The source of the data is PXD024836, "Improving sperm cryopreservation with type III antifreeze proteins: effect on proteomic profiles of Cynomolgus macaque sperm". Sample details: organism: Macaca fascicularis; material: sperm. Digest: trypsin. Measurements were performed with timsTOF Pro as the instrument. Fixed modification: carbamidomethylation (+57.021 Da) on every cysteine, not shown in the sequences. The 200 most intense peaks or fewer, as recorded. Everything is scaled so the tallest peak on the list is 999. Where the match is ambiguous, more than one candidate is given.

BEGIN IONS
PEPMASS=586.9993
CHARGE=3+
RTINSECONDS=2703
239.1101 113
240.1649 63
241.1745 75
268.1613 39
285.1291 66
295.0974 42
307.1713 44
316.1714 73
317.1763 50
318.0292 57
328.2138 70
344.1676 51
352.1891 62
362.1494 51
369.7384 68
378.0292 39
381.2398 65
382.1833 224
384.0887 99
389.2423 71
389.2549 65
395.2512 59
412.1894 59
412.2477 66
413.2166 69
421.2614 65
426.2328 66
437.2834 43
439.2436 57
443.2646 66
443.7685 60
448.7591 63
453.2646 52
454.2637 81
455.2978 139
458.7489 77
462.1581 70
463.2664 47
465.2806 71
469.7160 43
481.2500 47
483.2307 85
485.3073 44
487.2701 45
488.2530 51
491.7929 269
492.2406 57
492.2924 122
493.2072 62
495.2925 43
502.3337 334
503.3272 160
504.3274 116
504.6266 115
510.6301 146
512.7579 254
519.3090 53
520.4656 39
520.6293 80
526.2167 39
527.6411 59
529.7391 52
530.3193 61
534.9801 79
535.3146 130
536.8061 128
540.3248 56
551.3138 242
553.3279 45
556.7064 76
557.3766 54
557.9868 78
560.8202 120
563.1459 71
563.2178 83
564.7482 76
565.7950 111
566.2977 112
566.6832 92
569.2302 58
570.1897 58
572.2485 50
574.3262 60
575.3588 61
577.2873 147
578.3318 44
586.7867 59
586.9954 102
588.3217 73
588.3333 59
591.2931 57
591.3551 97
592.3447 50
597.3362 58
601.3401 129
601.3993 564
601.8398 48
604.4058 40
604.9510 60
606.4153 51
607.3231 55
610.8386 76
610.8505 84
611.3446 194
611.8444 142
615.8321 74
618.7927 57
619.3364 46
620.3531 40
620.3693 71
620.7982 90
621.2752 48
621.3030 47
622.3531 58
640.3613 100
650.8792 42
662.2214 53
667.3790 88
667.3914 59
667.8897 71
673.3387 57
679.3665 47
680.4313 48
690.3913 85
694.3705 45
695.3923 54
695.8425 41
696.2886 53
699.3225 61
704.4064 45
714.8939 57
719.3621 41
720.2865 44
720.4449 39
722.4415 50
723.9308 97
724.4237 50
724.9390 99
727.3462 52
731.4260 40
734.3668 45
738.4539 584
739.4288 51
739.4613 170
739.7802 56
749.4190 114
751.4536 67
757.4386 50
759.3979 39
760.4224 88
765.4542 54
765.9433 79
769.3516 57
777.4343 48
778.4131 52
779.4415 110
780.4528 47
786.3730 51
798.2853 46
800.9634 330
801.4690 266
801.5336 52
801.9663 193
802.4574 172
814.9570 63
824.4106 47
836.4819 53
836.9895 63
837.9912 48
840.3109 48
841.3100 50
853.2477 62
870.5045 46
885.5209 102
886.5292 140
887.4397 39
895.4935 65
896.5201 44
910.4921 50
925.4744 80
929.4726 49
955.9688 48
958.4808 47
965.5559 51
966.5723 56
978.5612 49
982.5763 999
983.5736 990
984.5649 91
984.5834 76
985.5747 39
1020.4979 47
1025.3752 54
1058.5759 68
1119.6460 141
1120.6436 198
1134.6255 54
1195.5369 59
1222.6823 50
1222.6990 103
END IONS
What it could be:
- SAAT[-18.0106]LITHPFHVITLR [probable, 85%]
PTMs: dehydration on T4 | Precursor error: -10.2 ppm | Backbone bonds with an ion: 13 of 15 | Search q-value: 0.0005 | Observed mass: 1757.976 Da | Order not fixed by the main ion series: T14-R16
Peak identities:
ion	m/z
y_8	982.58
y_8 13C	983.57
y_6	738.45
y_5	601.40
y_4	502.33
y_14++	800.96
y_8++	491.79
y_14++ 13C	801.47
y_9-H2O++	551.31
internal HPF	382.18
y_14++ 13C2	801.97
y_6 13C	739.46
y_9	1119.65
y_8++ 13C	492.29
y_7	885.52
b_7	640.36
y_12++	723.93
internal THPF	483.23
y_10++	610.85
y_8 13C2	984.58
internal LITH	465.28
y_11++ 13C	667.89
y_6++	369.74
b_5	426.23
y_7++	443.26
y_3	389.25
y_15++ 13C	836.99
y_7++ 13C	443.77
y_11++	667.39
b_7-H2O	622.35
y_13++	765.45
y_15++	836.48
y_8-NH3	965.56
b_8	777.43
internal PFHV	481.25
y_4-NH3	485.31
y_6-H2O	720.44
b_8-H2O	759.40